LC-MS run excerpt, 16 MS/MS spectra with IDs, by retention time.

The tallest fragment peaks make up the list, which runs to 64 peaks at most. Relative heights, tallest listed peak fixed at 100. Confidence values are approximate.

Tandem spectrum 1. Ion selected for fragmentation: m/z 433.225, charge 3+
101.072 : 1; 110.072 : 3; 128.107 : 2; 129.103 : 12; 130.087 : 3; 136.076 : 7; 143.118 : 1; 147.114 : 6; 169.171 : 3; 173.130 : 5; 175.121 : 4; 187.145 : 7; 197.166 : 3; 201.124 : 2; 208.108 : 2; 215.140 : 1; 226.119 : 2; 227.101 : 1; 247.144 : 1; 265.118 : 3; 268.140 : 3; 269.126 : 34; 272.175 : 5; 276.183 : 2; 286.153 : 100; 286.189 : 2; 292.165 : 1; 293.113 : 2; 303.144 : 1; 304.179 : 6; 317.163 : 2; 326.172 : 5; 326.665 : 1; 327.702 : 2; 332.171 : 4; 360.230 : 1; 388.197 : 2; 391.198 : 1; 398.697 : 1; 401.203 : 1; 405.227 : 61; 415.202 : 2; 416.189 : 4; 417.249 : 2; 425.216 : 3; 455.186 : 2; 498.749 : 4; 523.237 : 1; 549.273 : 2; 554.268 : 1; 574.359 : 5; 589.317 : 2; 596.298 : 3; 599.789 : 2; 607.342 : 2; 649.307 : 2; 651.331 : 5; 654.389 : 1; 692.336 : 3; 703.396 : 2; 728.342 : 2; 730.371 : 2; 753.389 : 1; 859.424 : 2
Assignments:
mz,ion
147.11,y1 +K
607.34,y5
304.18,y5 2+
859.42,y7 +DH
498.75,y8 2+ +H
549.27,y9 2+ +T
599.79,y10 2+ +T
201.12,b2 +VT
129.10,y1-H2O
130.09,y1-NH3
173.13,a2
110.07,imm. H
136.08,imm. Y
Match: VTTHDHPTYVK 0.90
Formula: C58H88N16O18

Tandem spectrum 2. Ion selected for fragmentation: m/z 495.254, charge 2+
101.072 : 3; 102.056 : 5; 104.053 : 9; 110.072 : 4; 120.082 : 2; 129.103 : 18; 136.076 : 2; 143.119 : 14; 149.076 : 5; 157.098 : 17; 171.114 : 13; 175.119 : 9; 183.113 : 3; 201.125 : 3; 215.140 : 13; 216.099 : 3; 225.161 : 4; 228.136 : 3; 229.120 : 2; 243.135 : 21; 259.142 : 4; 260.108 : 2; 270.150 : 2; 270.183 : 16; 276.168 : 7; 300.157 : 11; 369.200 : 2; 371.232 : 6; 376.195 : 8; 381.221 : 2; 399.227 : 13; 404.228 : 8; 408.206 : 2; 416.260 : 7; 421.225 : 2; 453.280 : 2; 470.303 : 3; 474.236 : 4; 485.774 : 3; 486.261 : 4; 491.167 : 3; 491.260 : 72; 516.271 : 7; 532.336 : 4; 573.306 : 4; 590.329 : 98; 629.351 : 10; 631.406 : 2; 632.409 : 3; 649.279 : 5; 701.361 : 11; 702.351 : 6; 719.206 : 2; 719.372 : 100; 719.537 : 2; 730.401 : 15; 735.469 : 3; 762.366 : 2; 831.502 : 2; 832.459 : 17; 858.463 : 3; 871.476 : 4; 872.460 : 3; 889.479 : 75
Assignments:
mz,ion
175.12,y1 +R
369.20,y3 +HG
516.27,y4 +F
629.35,y5 +I
730.40,y6 +T
858.46,y7 +Q
260.11,b2 +MQ
474.24,b4 +TI
421.23,y7-NH3 2+
101.07,imm. Q
104.05,imm. M
110.07,imm. H
120.08,imm. F
Match: MQTIFHGR 0.90
Formula: C43H68N14O11S
Further peaks fit a co-eluting peptide: VGLEVSQTR [z=2] - b2 157.10, b3 270.18, y2 276.17, b4 399.23, y3 404.23, y4 491.26, y5 590.33, y6 719.37, y7 832.46, y8 889.48

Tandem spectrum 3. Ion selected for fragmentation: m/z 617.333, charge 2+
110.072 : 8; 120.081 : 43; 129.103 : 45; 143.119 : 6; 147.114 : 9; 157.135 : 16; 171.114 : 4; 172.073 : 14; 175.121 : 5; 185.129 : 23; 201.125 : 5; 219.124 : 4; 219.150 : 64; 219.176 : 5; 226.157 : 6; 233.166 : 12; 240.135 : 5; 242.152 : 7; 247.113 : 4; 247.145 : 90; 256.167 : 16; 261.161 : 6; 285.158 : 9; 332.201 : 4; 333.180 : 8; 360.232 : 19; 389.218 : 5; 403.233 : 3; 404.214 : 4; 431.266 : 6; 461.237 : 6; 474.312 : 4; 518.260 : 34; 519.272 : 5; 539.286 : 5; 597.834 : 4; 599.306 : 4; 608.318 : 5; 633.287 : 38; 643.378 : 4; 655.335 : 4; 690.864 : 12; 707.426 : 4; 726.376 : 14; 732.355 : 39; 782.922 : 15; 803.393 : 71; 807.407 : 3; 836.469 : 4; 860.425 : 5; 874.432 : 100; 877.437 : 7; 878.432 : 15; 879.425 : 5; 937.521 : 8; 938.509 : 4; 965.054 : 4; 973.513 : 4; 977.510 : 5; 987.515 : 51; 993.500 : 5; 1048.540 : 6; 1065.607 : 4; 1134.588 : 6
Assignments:
mz,ion
147.11,y1 +K
333.18,y3 +GE
404.21,y4 +A
461.24,y5 +G
518.26,y6 +G
633.29,y7 +D
732.36,y8 +V
803.39,y9 +A
874.43,y10 +A
987.52,y11 +I
1134.59,y12 +F
247.15,b2 +VF
360.23,b3 +I
431.27,b4 +A
129.10,y1-H2O
219.15,a2
143.12,int(AV-CO)
157.14,int(IA-CO)
171.11,int(AV)
185.13,int(IA)
233.17,int(FI-CO)
242.15,int(AAV)
256.17,int(IAA)
261.16,int(FI)
332.20,int(FIA)
403.23,int(FIAA)
120.08,imm. F
Match: VFIAAVDGGAGEK 0.99
Formula: C55H88N14O18
Further peaks fit a co-eluting peptide: NGIIAADEKTEAYLKGR [z=3] - b2 172.07, y1 175.12, b3 285.16, y6 707.43, y7 836.47, y8 937.52, y9 1065.61

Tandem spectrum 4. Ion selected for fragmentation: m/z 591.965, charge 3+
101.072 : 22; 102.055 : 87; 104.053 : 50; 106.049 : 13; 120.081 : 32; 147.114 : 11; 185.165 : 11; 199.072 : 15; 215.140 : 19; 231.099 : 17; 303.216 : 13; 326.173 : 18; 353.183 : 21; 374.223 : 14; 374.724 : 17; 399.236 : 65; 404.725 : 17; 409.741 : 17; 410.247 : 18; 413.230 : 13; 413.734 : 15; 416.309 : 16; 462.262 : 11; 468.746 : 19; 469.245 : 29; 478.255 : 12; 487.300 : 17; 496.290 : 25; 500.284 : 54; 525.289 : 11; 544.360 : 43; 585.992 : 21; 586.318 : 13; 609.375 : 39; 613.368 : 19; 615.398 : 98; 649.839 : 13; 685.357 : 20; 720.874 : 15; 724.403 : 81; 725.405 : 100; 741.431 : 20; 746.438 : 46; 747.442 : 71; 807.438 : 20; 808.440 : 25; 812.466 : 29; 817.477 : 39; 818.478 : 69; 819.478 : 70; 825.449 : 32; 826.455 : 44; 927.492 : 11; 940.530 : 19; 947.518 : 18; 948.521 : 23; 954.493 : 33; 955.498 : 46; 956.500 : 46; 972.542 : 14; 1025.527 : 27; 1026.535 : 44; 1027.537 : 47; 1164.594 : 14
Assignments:
mz,ion
413.23,y3 +HTR
649.84,y11 2+
685.36,y12 2+ +A
720.87,y13 2+ +A
102.06,imm. E
120.08,imm. F
Match: GEFAANGFDNPLKHTR 0.90
Formula: C78H116N24O24
Further peaks fit a co-eluting peptide: RIEPLDTEAMAQIRK [z=3] - y1 147.11, y2 303.22, b3 399.24, b4 496.29, y4 544.36, b5 609.38, y5 615.40, b6 724.40, y6 746.44, y7 817.48, b7 825.45, b8 954.49, b9 1025.53

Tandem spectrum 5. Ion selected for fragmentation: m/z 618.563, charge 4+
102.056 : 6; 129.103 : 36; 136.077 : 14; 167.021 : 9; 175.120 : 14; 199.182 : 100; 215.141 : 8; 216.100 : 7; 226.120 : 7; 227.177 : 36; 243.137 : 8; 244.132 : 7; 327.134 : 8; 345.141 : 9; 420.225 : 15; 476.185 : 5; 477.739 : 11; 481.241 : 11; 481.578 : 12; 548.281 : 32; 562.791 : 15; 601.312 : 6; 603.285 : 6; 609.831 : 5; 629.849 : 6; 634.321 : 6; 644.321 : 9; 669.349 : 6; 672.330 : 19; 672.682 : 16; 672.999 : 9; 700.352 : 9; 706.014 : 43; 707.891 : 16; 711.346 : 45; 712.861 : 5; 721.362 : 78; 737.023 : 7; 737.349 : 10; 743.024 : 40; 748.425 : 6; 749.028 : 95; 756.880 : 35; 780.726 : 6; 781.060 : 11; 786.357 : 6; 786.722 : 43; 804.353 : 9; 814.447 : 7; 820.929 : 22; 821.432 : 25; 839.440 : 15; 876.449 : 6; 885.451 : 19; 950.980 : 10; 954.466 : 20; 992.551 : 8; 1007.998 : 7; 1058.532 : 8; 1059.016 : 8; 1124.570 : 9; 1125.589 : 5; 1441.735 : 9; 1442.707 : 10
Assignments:
mz,ion
175.12,y1 +R
548.28,y5
711.35,y6 +Y
839.44,y7 +K
420.23,y7 2+
954.47,y8 +D
477.74,y8 2+
1124.57,y10 +GL
562.79,y10 2+
644.32,y11 2+ +Y
721.36,y13 2+ +PG
481.24,y13 3+
756.88,y14 2+ +A
820.93,y15 2+ +K
885.45,y16 2+ +E
634.32,y17 3+ +M
1008.00,y18 2+ +N
672.33,y18 3+
706.01,y19 3+ +T
749.03,y20 3+ +E
786.72,y21 3+ +L
227.18,b2 +LL
821.43,y7-H2O
876.45,y16-H2O 2+
199.18,a2
215.14,int(LE-CO)
216.10,int(TN)
226.12,int(APG)
243.14,int(LE)
244.13,int(DK)
327.13,int(ETN-H2O)
345.14,int(ETN)
476.19,int(ETNM)
603.29,int(PGYGLD)
102.06,imm. E
136.08,imm. Y
481.58,y13 3+ iso1
Match: LLETNMEKAPGYGLDKYSQSAR 0.99
Formula: C107H171N29O36S

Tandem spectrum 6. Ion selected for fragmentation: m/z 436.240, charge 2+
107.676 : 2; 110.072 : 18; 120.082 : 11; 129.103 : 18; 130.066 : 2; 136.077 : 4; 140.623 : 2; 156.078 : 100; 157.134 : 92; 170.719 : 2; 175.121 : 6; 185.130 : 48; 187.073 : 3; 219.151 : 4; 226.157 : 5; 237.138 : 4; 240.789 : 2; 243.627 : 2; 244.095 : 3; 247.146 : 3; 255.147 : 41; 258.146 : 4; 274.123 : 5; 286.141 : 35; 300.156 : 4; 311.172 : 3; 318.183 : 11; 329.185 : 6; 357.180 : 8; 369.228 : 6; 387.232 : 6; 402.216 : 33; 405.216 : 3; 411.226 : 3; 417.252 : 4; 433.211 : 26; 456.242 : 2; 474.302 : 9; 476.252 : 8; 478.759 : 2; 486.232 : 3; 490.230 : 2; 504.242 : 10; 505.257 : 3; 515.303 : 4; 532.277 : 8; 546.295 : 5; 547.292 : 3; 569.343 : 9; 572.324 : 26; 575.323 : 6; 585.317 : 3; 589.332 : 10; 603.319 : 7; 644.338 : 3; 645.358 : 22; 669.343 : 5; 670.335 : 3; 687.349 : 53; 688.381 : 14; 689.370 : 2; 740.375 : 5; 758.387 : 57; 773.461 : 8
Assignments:
mz,ion
156.08,y1 +H
255.15,y2 +V
402.22,y3 +F
515.30,y4 +I
572.32,y5 +G
687.35,y6 +D
758.39,y7 +A
185.13,b2 +IA
300.16,b3 +D
357.18,b4 +G
237.14,y2-H2O
669.34,y6-H2O
740.38,y7-H2O
157.13,a2
329.19,a4
187.07,int(AD)
219.15,int(FV-CO)
244.10,int(ADG)
247.15,int(FV)
286.14,int(DGI)
318.18,int(GIF)
417.25,int(GIFV)
433.21,int(DGIF)
110.07,imm. H
120.08,imm. F
Match: IADGIFVH 0.99
Formula: C41H62N10O11

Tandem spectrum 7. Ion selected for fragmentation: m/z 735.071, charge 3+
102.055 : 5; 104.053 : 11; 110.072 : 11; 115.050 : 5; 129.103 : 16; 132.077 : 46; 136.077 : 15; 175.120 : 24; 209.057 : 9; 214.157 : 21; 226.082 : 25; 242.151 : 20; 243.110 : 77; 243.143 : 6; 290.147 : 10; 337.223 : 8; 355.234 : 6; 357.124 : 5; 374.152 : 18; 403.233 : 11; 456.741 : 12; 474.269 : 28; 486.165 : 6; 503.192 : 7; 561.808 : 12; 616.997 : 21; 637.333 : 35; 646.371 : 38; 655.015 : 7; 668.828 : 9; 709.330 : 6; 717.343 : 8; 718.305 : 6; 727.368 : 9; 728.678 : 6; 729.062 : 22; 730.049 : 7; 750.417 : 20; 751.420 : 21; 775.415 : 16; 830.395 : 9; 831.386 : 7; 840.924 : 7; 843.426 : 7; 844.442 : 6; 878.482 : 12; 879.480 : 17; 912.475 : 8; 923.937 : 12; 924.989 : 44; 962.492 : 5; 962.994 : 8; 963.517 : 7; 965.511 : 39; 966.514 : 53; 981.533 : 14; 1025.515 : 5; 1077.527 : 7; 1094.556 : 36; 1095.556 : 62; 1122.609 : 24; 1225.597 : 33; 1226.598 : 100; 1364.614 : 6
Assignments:
mz,ion
175.12,y1 +R
646.37,y6
775.42,y7 +E
912.48,y8 +H
456.74,y8 2+
1122.61,y10 +PL
561.81,y10 2+
924.99,y17 2+
617.00,y17 3+
981.53,y18 2+ +L
242.15,b2 +QI
355.23,b3 +L
337.22,b3-H2O
214.16,a2
729.06,parent-H2O 3+
102.06,imm. E
110.07,imm. H
Match: QILPADKESVPLHEPLFGGR 0.90
Formula: C100H159N27O29
Further peaks fit a co-eluting peptide: NQMESQLYALDR [z=2] - b2 243.11, y2 290.15, b3 374.15, y3 403.23, y4 474.27, b4 503.19, y5 637.33, y6 750.42, y7 878.48, y8 965.51, y9 1094.56, y10 1225.60

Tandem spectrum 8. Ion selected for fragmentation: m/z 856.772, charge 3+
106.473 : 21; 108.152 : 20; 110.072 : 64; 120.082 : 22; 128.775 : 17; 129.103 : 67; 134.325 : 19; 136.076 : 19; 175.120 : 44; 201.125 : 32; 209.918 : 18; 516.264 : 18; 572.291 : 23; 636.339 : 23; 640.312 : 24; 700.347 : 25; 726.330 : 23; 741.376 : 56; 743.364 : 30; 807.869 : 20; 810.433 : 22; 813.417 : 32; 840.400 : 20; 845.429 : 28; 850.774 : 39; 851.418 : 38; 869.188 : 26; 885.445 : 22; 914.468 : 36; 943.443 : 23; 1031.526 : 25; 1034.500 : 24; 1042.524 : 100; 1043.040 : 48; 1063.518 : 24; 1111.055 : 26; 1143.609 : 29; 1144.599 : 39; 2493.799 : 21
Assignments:
mz,ion
175.12,y1 +R
700.35,y5
813.42,y6 +L
914.47,y7 +T
1042.52,y8 +Q
636.34,y10 2+ +KT
1111.06,y19 2+
572.29,b5
1063.52,b10-H2O
640.31,b12-H2O 2+
850.77,parent-H2O 3+
201.13,int(LS)
110.07,imm. H
120.08,imm. F
136.08,imm. Y
Match: SFLHSTSHLASEKTQTLSQYFR 0.90
Formula: C114H174N32O36

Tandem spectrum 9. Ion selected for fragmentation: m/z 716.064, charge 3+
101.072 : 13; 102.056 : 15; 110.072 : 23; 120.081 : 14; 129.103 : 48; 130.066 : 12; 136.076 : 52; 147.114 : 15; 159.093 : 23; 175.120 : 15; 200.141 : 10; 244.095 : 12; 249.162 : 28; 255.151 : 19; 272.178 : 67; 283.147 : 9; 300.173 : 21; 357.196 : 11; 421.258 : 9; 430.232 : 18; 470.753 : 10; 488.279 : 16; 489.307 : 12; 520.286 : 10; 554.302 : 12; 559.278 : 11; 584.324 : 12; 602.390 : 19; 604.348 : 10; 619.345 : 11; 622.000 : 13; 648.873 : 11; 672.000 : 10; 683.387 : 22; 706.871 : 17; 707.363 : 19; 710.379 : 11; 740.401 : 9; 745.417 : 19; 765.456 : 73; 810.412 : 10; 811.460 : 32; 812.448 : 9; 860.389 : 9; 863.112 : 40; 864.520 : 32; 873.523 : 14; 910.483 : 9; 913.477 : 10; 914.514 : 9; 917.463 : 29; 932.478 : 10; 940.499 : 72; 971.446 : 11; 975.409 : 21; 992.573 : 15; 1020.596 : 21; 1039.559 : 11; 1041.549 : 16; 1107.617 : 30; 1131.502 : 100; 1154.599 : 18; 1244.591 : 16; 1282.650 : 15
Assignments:
mz,ion
147.11,y1 +K
489.31,y4 +DKV
602.39,y5 +L
765.46,y6 +Y
864.52,y7 +V
992.57,y8 +Q
1107.62,y9 +D
554.30,y9 2+
421.26,b4
584.32,b5 +Y
683.39,b6 +V
740.40,b7 +G
811.46,b8 +A
940.50,b9 +E
470.75,b9 2+
1039.56,b10 +V
520.29,b10 2+
1154.60,b11 +D
1282.65,b12 +Q
129.10,y1-H2O
488.28,y8-NH3 2+
710.38,parent-NH3 3+
244.10,int(DQ)
101.07,imm. Q
102.06,imm. E
110.07,imm. H
136.08,imm. Y
Match: GLLHYVGAEVDQVYLDKVK 0.99
Formula: C99H156N24O29

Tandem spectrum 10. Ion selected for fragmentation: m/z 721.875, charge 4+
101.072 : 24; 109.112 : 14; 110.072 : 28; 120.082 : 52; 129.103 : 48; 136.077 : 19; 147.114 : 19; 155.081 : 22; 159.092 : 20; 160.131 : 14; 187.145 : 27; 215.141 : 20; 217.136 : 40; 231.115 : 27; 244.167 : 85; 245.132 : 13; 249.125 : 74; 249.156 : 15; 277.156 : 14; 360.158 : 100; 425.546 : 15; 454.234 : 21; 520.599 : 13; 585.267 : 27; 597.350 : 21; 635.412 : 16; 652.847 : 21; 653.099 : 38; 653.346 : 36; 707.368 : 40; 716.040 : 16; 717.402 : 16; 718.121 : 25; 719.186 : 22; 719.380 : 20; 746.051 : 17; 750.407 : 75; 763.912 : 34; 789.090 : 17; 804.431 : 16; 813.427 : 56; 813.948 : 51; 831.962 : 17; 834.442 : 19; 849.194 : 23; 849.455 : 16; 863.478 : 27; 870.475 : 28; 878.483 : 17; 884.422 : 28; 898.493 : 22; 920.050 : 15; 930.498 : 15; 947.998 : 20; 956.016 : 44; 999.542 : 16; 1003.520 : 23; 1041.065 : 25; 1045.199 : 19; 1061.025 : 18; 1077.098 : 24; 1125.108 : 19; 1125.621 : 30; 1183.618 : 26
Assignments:
mz,ion
147.11,y1 +K
244.17,y2 +P
707.37,y13 2+
763.91,y14 2+ +L
898.49,y17 2+ +AVV
956.02,y18 2+ +D
1041.07,y20 2+ +GI
1125.11,y22 2+ +PA
750.41,y22 3+
652.85,y25 4+ +PFD
129.10,y1-H2O
849.46,y8-NH3
804.43,y15-H2O 2+
249.13,a2
360.16,int(PFD)
454.23,int(PAGID)
585.27,int(PFDPAG)
110.07,imm. H
120.08,imm. F
653.10,y25 4+ iso1
653.35,y25 4+ iso2
Match: EFPFDPAGIDAVVLTHAHTDHSGLIPK 0.90
Formula: C132H198N34O39

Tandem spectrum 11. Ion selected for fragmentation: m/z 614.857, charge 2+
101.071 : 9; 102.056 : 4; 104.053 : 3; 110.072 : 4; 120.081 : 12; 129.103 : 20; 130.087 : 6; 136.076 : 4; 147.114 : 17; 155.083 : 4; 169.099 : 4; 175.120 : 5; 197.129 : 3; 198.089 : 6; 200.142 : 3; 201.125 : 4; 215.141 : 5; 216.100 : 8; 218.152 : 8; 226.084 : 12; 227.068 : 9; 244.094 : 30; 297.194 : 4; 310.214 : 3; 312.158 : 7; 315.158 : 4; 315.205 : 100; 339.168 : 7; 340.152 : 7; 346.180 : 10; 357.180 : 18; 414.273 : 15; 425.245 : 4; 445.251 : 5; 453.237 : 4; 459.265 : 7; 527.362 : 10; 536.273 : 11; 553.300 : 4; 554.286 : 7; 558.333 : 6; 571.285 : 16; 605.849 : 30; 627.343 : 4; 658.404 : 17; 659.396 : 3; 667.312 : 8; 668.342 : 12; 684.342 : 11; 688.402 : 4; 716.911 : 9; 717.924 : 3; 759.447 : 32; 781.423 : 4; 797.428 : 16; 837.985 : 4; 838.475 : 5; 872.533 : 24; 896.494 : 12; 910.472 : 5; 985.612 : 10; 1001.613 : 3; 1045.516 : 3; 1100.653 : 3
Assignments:
mz,ion
147.11,y1 +K
218.15,y2 +A
315.21,y3 +P
414.27,y4 +V
527.36,y5 +L
658.40,y6 +M
759.45,y7 +T
872.53,y8 +L
985.61,y9 +I
1100.65,y10 +D
244.09,b2 +QD
357.18,b3 +I
129.10,y1-H2O
130.09,y1-NH3
200.14,y2-H2O
201.13,y2-NH3
297.19,y3-H2O
226.08,b2-H2O
227.07,b2-NH3
339.17,b3-H2O
340.15,b3-NH3
453.24,b4-NH3
553.30,b5-H2O
554.29,b5-NH3
684.34,b6-H2O
797.43,b7-H2O
896.49,b8-H2O
101.07,a1
216.10,a2
605.85,parent-H2O 2+
169.10,int(PA)
197.13,int(VP)
215.14,int(LT)
310.21,int(LVP)
346.18,int(LTM)
445.25,int(TMLV)
459.27,int(ILTM)
104.05,imm. M
Match: QDILTMLVPAK 0.99
Formula: C55H97N13O16S
Further peaks fit a co-eluting peptide: IREGDPLEIFVDREGEVILKK [z=4] - b5 571.29, b6 668.34, b7 781.42, b8 910.47

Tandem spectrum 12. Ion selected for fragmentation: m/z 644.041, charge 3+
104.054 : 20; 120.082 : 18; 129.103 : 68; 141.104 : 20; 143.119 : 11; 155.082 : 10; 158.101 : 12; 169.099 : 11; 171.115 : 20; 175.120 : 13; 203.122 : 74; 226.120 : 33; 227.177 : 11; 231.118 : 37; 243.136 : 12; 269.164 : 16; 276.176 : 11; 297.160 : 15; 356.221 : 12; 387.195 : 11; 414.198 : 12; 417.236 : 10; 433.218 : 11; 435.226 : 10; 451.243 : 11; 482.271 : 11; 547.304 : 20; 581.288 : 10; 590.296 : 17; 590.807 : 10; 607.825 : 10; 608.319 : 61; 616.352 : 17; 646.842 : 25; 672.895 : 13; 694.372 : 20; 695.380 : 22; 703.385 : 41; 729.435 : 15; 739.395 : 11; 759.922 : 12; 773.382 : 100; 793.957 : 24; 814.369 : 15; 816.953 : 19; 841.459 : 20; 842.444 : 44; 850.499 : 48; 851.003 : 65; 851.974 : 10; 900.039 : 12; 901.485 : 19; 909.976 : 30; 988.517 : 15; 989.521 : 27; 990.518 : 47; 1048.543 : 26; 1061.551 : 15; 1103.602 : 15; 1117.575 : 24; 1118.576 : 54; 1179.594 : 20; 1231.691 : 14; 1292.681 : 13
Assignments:
mz,ion
1103.60,y9
1231.69,y10 +K
616.35,y10 2+
672.90,y11 2+ +I
729.44,y12 2+ +I
793.96,y13 2+ +E
850.50,y14 2+ +L
900.04,y15 2+ +V
231.12,b2 +MV
129.10,y1-H2O
203.12,a2
356.22,int(LEI)
104.05,imm. M
851.00,y14 2+ iso1
Match: MVLEIIKTELNEIKEK 0.90
Formula: C86H152N20O27S
Further peaks fit a co-eluting peptide: LGENILLMFKPETAEAR [z=3] - b2 171.12, y1 175.12, b4 414.20, y7 773.38, y8 901.49, y9 1048.54, y10 1179.59, y11 1292.68

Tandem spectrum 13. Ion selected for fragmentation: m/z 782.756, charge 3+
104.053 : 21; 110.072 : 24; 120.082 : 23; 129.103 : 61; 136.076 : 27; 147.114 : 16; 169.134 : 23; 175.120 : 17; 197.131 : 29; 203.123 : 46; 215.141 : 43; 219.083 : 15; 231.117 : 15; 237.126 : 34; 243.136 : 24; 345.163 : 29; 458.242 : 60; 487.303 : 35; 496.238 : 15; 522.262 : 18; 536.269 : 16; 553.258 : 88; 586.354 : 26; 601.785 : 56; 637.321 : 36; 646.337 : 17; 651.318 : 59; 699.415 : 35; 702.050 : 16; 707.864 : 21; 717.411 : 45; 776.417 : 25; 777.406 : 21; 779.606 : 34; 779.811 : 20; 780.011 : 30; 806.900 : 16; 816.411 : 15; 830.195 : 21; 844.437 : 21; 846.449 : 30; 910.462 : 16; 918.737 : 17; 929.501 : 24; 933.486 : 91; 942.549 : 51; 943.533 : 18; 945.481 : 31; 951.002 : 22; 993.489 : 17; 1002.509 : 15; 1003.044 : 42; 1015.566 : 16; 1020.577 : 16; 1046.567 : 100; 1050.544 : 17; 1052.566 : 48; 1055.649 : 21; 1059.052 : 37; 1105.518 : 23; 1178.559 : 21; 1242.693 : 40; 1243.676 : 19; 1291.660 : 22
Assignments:
mz,ion
175.12,y1 +R
458.24,y4 +PGE
699.42,y6 +LK
942.55,y9 +SGV
1055.65,y10 +I
929.50,y17 2+
1003.04,y18 2+ +F
1052.57,y19 2+ +V
702.05,y19 3+
243.14,b2 +EI
1178.56,b10
1291.66,b11 +I
646.34,b11 2+
637.32,b11-H2O 2+
215.14,a2
104.05,imm. M
120.08,imm. F
Match: EIVFDSMREAIISGVLKPGER 0.90
Formula: C103H172N28O32S
Further peaks fit a co-eluting peptide: MVNIAMHGHNPVLSEMVVAAAR [z=3] - b2 231.12, b3 345.16, y5 487.30, y7 717.41, y9 933.49, b10 1105.52, y12 1242.69

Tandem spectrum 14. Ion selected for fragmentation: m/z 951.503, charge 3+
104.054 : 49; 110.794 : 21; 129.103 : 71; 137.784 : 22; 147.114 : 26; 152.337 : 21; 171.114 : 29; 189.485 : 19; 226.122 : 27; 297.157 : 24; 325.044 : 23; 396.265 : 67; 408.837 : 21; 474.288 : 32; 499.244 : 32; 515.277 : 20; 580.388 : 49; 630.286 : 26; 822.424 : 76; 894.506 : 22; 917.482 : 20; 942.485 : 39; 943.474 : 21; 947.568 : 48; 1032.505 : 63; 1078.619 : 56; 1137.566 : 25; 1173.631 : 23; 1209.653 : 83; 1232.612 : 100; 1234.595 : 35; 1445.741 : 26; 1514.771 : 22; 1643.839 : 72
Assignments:
mz,ion
147.11,y1 +K
917.48,y7
1032.51,y8 +D
1232.61,y10 +SL
1445.74,y13 +GGV
1643.84,y15 +PT
822.42,y15 2+
580.39,b6
947.57,b10
474.29,b10 2+
1078.62,b11 +M
1209.65,b12 +M
129.10,y1-H2O
226.12,int(PQ)
297.16,int(PQA)
396.27,int(IKGP)
104.05,imm. M
Match: AIKGPIPQAAMMPTGGVSLDNVEEWIK 0.90
Formula: C127H206N32O38S2

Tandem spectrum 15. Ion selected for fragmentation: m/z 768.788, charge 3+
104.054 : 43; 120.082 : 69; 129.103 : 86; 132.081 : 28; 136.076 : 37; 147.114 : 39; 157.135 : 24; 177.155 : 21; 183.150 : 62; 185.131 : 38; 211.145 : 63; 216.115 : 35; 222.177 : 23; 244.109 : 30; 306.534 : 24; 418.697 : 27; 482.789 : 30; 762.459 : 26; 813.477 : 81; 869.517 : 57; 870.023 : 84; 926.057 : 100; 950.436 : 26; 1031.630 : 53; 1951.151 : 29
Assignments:
mz,ion
147.11,y1 +K
762.46,y14 2+
869.52,y16 2+ +LT
926.06,y17 2+ +L
244.11,b2 +GW
129.10,y1-H2O
216.12,a2
870.02,y16 2+ iso1
Match: GWPILLTGVNRIPQTALDVIK 0.90
Formula: C107H178N28O28

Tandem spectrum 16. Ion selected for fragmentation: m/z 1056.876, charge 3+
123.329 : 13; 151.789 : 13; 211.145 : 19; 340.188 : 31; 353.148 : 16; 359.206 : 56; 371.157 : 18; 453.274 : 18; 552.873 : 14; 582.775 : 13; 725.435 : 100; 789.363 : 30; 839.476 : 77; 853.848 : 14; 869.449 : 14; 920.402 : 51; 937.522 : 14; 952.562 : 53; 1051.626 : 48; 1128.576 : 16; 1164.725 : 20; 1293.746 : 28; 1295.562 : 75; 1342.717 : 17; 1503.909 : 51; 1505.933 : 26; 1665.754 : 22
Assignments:
mz,ion
359.21,y3 +PSR
725.44,y7
839.48,y8 +N
952.56,y9 +L
1051.63,y10 +V
1164.73,y11 +I
1293.75,y12 +E
1503.91,y14 +PI
937.52,y18 2+
789.36,b6
920.40,b7 +M
582.78,b9 2+ +PF
1295.56,b10 +M
211.15,int(PI)
340.19,int(PIE)
371.16,int(PDGT)
453.27,int(PIEI)
Match: IM(ox)RQEDMPFMPDGTPIEIVLNPLGVPSR 0.85 or IMRQEDM(ox)PFMPDGTPIEIVLNPLGVPSR 0.05
Formula: C139H226N36O42S3

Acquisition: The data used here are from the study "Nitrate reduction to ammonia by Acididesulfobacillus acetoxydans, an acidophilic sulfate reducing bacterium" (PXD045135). Material from Acididesulfobacillus acetoxydans was analysed. The digesting enzyme was trypsin. Instrument: Orbitrap Exploris 480; fragmentation: HCD.